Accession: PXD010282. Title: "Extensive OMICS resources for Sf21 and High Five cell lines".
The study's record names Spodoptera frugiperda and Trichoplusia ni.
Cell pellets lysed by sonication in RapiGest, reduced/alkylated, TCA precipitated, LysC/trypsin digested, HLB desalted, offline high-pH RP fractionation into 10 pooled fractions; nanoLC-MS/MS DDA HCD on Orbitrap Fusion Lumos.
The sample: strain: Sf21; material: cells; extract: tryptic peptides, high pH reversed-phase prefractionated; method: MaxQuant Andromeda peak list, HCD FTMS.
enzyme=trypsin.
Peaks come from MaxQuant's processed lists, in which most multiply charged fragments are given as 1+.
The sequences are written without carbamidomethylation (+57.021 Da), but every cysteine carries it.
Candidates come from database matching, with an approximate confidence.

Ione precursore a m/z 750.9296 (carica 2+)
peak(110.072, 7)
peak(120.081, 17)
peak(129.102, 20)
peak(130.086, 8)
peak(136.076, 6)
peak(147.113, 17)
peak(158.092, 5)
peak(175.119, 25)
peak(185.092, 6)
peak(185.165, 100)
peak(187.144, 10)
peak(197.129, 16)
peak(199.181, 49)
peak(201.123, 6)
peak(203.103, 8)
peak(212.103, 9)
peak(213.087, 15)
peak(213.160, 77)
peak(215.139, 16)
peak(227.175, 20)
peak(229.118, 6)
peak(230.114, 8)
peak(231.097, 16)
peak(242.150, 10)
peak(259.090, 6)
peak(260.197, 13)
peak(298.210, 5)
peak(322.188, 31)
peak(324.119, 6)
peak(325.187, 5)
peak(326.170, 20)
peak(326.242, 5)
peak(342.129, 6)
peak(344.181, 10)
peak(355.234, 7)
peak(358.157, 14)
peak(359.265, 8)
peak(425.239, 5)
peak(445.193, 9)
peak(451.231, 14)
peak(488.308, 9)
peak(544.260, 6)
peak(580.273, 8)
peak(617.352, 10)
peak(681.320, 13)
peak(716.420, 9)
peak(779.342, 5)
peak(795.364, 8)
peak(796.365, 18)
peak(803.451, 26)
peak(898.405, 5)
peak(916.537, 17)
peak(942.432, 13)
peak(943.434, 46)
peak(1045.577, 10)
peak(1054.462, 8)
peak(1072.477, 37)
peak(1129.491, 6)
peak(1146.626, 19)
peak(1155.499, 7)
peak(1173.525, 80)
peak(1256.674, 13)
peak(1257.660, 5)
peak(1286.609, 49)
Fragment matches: 147.113: y1 | 260.197: y2 | 359.265: y3 | 488.308: y4 | 617.352: y5 | 716.420: y6 | 803.451: y7 | 916.537: y8 | 1045.577: y9 | 1146.626: y10 | 227.175: b2 | 355.234: b3 | 129.102: y1-H2O | 130.086: y1-NH3 | 1256.674: y11-H2O | 1257.660: y11-NH3 | 199.181: a2 | 326.170: internal TEL-H2O | 344.181: internal TEL | 445.193: internal SVEE
Candidate: LLQTELSVEEVIK
Est. probability: 0.99
Calculated mass: 1499.8447 Da | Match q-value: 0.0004 | From protein: Protein MIX23 (LOC118268266, A0A2H1WUR8) | Observed mass: 1499.845 Da